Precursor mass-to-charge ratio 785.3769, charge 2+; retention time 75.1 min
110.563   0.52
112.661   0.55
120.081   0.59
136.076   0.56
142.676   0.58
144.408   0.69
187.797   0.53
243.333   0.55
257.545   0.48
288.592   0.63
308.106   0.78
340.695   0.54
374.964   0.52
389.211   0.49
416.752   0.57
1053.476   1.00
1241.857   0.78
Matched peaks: 389.211 -> y4 | 1053.476 -> b8 | 120.081 -> F immonium | 136.076 -> Y immonium
Call: LWGDRYFDQANGK
Confidence: 60%
Measured neutral mass: 1568.739 Da

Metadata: Sample: Sparus aurata. Experimental condition: material: liver; trial: net handling; time: 45 days. Digested with trypsin. Mass spectrometer used: Q Exactive.